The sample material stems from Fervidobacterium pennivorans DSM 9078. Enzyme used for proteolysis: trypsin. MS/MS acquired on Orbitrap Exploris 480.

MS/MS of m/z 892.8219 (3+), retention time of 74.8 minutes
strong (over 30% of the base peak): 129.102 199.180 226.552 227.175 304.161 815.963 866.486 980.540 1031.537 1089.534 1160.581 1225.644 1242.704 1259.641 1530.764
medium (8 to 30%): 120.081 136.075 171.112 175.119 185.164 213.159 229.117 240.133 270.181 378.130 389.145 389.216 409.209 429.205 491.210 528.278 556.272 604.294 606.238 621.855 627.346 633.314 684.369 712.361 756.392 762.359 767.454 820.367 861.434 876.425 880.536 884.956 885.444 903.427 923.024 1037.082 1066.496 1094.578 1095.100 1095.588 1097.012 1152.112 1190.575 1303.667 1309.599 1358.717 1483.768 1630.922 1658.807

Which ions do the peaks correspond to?
ion	m/z
y1	175.119
y7	767.454
y8	880.536
y11	1242.704
y11 2+	621.855
y14	1630.922
y14 2+	815.963
y15 2+	866.486
y16 2+	923.024
y17 2+	980.540
y18 2+	1037.082
y20 2+	1152.112
y21 2+	1225.644
b2	227.175
b5	604.294
a2	199.180
int. FDD	378.130
int. PYK	389.216
int. IFDD	491.210
imm F	120.081
imm Y	136.075

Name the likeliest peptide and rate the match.
IIFDDIDITPYKPHQITHLGIAR (prob. 99%)

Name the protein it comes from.
Amino acid/amide ABC transporter ATP-binding protein 1, HAAT family (Ferpe_1494, H9UDH0), residues 75 to 97.

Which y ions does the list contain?
y1, y7, y8, y11, y14, y15, y16, y17, y18, y20 and y21.

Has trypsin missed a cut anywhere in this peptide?
No missed sites.

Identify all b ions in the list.
b2 and b5.